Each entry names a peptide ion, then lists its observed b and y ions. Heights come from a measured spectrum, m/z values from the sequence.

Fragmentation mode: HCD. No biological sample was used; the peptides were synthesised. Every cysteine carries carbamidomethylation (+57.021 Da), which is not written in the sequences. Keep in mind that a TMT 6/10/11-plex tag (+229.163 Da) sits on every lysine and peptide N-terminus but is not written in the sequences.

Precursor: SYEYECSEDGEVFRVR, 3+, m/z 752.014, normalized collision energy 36
431.748 : 1.000 [y7(2+)]
609.308 : 0.500 [b3]
901.414 : 0.370 [b5]
175.119 : 0.360 [y1]
772.371 : 0.320 [b4]
862.489 : 0.190 [y7]
1392.546 : 0.190 [b9]
338.716 : 0.180 [y5(2+)]
990.928 : 0.130 [b14(2+)]
480.266 : 0.110 [b2]
823.367 : 0.110 [y13(2+)]
317.202 : 0.100 [b1]
489.262 : 0.100 [y8(2+)]
677.314 : 0.100 [y11(2+)]
1061.445 : 0.100 [b6]
274.187 : 0.070 [y2]
1040.462 : 0.070 [b15(2+)]
977.516 : 0.060 [y8]
577.357 : 0.050 [y4]
676.425 : 0.050 [y5]
969.420 : 0.050 [y15(2+)]
1148.477 : 0.050 [b7]
1277.519 : 0.040 [b8]
1578.610 : 0.040 [b11]
430.288 : 0.030 [y3]
289.182 : 0.020 [y4(2+)]
403.238 : 0.020 [y6(2+)]
553.783 : 0.020 [y9(2+)]
1106.559 : 0.020 [y9]
215.648 : 0.010 [y3(2+)]

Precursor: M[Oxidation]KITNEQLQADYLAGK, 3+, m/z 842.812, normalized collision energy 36
504.334 : 1.000 [y3]
433.297 : 0.740 [y2]
660.373 : 0.510 [b7(2+)]
617.418 : 0.500 [y4]
780.482 : 0.430 [y5]
966.546 : 0.370 [y7]
895.509 : 0.330 [y6]
716.915 : 0.250 [b8(2+)]
873.977 : 0.250 [b11(2+)]
780.945 : 0.210 [b9(2+)]
376.276 : 0.190 [y1]
596.344 : 0.190 [b6(2+)]
1094.604 : 0.170 [y8]
816.463 : 0.100 [b10(2+)]
1207.688 : 0.070 [y9]
531.823 : 0.050 [b5(2+)]
424.277 : 0.040 [b3(2+)]
955.508 : 0.040 [b12(2+)]
474.801 : 0.030 [b4(2+)]
734.464 : 0.030 [b2]
1319.739 : 0.030 [b7]
367.735 : 0.020 [b2(2+)]
377.206 : 0.020 [b1]
847.548 : 0.020 [b3]
1012.050 : 0.020 [b13(2+)]
1075.615 : 0.020 [y15(2+)]
1191.681 : 0.020 [b6]
1335.747 : 0.020 [y10]
1432.823 : 0.020 [b8]
1062.638 : 0.010 [b5]

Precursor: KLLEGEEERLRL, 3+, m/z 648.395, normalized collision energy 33
501.272 : 1.000 [y8(2+)]
343.719 : 0.600 [y5(2+)]
279.198 : 0.429 [y4(2+)]
408.240 : 0.371 [y6(2+)]
471.823 : 0.314 [b4(2+)]
629.376 : 0.314 [b7(2+)]
942.639 : 0.257 [b4]
407.302 : 0.200 [b3(2+)]
350.760 : 0.143 [b2(2+)]
564.855 : 0.114 [b6(2+)]
693.898 : 0.114 [b8(2+)]
771.948 : 0.114 [b9(2+)]
401.287 : 0.086 [y3]
678.878 : 0.086 [y11(2+)]
828.490 : 0.086 [b10(2+)]
1257.745 : 0.086 [b7]
288.203 : 0.057 [y2]
294.218 : 0.057 [b1(2+)]
500.334 : 0.057 [b5(2+)]
557.388 : 0.057 [y4]
587.428 : 0.057 [b1]
686.431 : 0.057 [y5]
1128.703 : 0.057 [b6]
1386.788 : 0.057 [b8]
565.794 : 0.029 [y9(2+)]
813.596 : 0.029 [b3]
815.473 : 0.029 [y6]
1001.537 : 0.029 [y8]

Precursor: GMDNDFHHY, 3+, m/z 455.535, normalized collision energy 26
533.259 : 1.000 [b3]
762.329 : 0.510 [b5]
456.199 : 0.490 [y3]
319.140 : 0.420 [y2]
418.232 : 0.380 [b2]
647.302 : 0.350 [b4]
302.137 : 0.290 [y4(2+)]
603.267 : 0.240 [y4]
182.081 : 0.220 [y1]
718.294 : 0.190 [y5]
909.397 : 0.120 [b6]
523.732 : 0.100 [b7(2+)]
592.261 : 0.100 [b8(2+)]
1046.456 : 0.100 [b7]
359.651 : 0.090 [y5(2+)]
416.672 : 0.090 [y6(2+)]
287.192 : 0.070 [b1]
228.603 : 0.050 [y3(2+)]
832.337 : 0.040 [y6]
474.186 : 0.020 [y7(2+)]
947.364 : 0.020 [y7]

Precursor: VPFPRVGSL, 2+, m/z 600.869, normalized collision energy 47
329.239 : 1.000 [b1]
573.360 : 0.450 [b3]
872.499 : 0.390 [y8]
628.378 : 0.230 [y6]
219.134 : 0.120 [y2]
426.291 : 0.120 [b2]
132.102 : 0.110 [y1]
413.760 : 0.060 [b5(2+)]
775.446 : 0.050 [y7]
375.224 : 0.040 [y4]
276.155 : 0.020 [y3]
531.325 : 0.020 [y5]
670.413 : 0.020 [b4]
535.321 : 0.010 [b8(2+)]

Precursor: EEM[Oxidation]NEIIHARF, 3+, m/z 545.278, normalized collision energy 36
643.367 : 1.000 [y5]
530.283 : 0.870 [y4]
488.255 : 0.420 [b2]
878.376 : 0.420 [b5]
756.452 : 0.400 [y6]
749.334 : 0.380 [b4]
635.291 : 0.370 [b3]
393.224 : 0.270 [y3]
265.645 : 0.250 [y4(2+)]
322.187 : 0.160 [y2]
359.213 : 0.150 [b1]
166.086 : 0.120 [y1]
885.494 : 0.090 [y7]
991.460 : 0.080 [b6]
378.729 : 0.040 [y6(2+)]
999.537 : 0.040 [y8]

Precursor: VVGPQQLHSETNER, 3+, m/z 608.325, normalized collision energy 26
735.327 : 1.000 [y6]
872.386 : 0.850 [y7]
436.696 : 0.600 [y7(2+)]
485.328 : 0.450 [b3]
838.498 : 0.450 [b6]
544.824 : 0.400 [b8(2+)]
951.582 : 0.400 [b7]
710.440 : 0.350 [b5]
175.119 : 0.250 [y1]
648.295 : 0.250 [y5]
428.307 : 0.200 [b2]
588.340 : 0.200 [b9(2+)]
824.928 : 0.200 [b13(2+)]
985.470 : 0.200 [y8]
493.239 : 0.150 [y8(2+)]
519.252 : 0.150 [y4]
329.239 : 0.100 [b1]
652.862 : 0.100 [b10(2+)]
747.868 : 0.100 [y13(2+)]
557.268 : 0.050 [y9(2+)]
698.334 : 0.050 [y12(2+)]
760.407 : 0.050 [b12(2+)]
1113.528 : 0.050 [y9]

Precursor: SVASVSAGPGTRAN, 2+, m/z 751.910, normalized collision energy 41
317.202 : 1.000 [b1]
416.271 : 0.660 [b2]
574.340 : 0.660 [b4]
760.440 : 0.500 [b6]
487.308 : 0.460 [b3]
888.499 : 0.430 [b8]
673.408 : 0.360 [b5]
831.477 : 0.350 [b7]
650.365 : 0.320 [b12(2+)]
1087.549 : 0.260 [y12]
830.411 : 0.220 [y9]
672.342 : 0.180 [y7]
1016.512 : 0.150 [y11]
1186.617 : 0.120 [y13]
133.061 : 0.110 [y1]
615.321 : 0.110 [y6]
929.480 : 0.100 [y10]
685.883 : 0.090 [b13(2+)]
204.098 : 0.050 [y2]
465.244 : 0.040 [y10(2+)]

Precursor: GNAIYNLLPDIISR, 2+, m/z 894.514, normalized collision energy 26
488.319 : 1.000 [y4]
1088.630 : 0.710 [b8]
1300.710 : 0.610 [b10]
700.399 : 0.510 [y6]
585.356 : 0.440 [b4]
1203.673 : 0.360 [y10]
975.546 : 0.290 [b7]
813.483 : 0.210 [y7]
472.272 : 0.190 [b3]
175.119 : 0.180 [y1]
748.419 : 0.170 [b5]
1040.610 : 0.170 [y9]
862.462 : 0.160 [b6]
1316.757 : 0.140 [y11]
375.235 : 0.090 [y3]
401.235 : 0.090 [b2]
926.567 : 0.090 [y8]
1387.794 : 0.080 [y12]
262.151 : 0.070 [y2]
287.192 : 0.070 [b1]
1413.794 : 0.060 [b11]
1526.878 : 0.060 [b12]
1613.910 : 0.060 [b13]
1501.837 : 0.050 [y13]
603.346 : 0.040 [y5]